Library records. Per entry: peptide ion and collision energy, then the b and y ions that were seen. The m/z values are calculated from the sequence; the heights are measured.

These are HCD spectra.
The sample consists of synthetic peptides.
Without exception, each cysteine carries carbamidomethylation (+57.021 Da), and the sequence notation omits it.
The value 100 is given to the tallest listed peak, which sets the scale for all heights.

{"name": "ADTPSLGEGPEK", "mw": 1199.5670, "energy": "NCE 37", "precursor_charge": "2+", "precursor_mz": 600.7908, "peaks": [[616.294,100,"y6"],[816.410,93,"y8"],[430.230,87,"y4"],[913.463,81,"y9"],[729.378,55,"y7"],[457.235,54,"y9(2+)"],[187.071,51,"b2"],[373.208,29,"y3"],[147.113,16,"y1"],[559.272,16,"y5"],[288.119,14,"b3"],[1014.510,6,"y10"],[276.155,4,"y2"],[507.759,4,"y10(2+)"],[642.309,2,"b7"],[385.172,1,"b4"],[565.272,1,"y11(2+)"],[585.288,1,"b6"],[1129.537,1,"y11"]]}

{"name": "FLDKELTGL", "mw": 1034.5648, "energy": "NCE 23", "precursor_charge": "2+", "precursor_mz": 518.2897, "peaks": [[775.420,100,"y7"],[189.123,34,"y2"],[261.160,30,"b2"],[847.456,29,"b7"],[746.408,17,"b6"],[888.504,16,"y8"],[904.477,16,"b8"],[290.171,13,"y3"],[132.102,12,"y1"],[452.742,6,"b8(2+)"],[660.393,6,"y6"],[376.187,3,"b3"],[424.232,3,"b7(2+)"],[633.324,3,"b5"],[444.755,2,"y8(2+)"],[532.298,2,"y5"],[403.255,1,"y4"],[504.282,1,"b4"]]}

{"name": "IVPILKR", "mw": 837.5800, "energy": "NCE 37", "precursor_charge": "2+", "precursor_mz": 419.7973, "peaks": [[626.435,100,"y5"],[416.298,74,"y3"],[529.382,52,"y4"],[175.119,46,"y1"],[313.721,34,"y5(2+)"],[303.214,11,"y2"],[213.160,8,"b2"],[265.195,3,"y4(2+)"],[725.503,2,"y6"]]}